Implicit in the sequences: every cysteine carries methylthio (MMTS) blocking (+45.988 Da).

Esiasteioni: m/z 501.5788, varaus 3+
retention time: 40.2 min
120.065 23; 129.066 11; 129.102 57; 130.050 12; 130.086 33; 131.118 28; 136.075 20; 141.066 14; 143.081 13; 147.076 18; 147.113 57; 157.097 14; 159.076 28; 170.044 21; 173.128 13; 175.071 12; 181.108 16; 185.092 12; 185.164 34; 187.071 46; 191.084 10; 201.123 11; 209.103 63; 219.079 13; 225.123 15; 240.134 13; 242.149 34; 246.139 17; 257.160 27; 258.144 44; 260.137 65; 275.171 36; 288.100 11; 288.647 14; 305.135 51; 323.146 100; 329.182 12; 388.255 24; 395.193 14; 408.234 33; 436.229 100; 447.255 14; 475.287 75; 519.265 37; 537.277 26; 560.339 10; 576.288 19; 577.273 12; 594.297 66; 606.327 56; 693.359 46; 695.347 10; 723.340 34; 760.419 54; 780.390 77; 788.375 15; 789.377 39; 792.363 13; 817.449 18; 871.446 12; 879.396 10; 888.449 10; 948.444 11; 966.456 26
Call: HANLTGESSMSLQK - 0.99
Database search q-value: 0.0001 | Observed mass: 1501.715 Da
Interpreted peaks: 147.113 is y1, 275.171 is y2, 388.255 is y3, 475.287 is y4, 606.327 is y5, 693.359 is y6, 780.390 is y7, 966.456 is y9, 209.103 is b2, 323.146 is b3, 436.229 is b4, 537.277 is b5, 594.297 is b6, 723.340 is b7, 129.102 is y1-H2O, 130.086 is y1-NH3, 257.160 is y2-H2O, 258.144 is y2-NH3, 948.444 is y9-H2O, 305.135 is b3-H2O, 519.265 is b5-H2O, 260.137 is b5-H2O^2+, 576.288 is b6-H2O, 577.273 is b6-NH3, 288.647 is b6-H2O^2+, 792.363 is b8-H2O, 879.396 is b9-H2O, 181.108 is a2, 408.234 is a4, 695.347 is a7, 141.066 is int(TG-H2O), 147.076 is int(SS-CO), 159.076 is int(TG), 173.128 is int(SL-CO), 175.071 is int(SS), 187.071 is int(GE), 191.084 is int(SM-CO), 201.123 is int(SL), 219.079 is int(SM), 242.149 is int(LQ), 329.182 is int(NLT)

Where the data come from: Species sampled: Marchantia polymorpha. Digestion was done with trypsin. The instrument was Orbitrap Exploris 480, and the fragmentation method was HCD.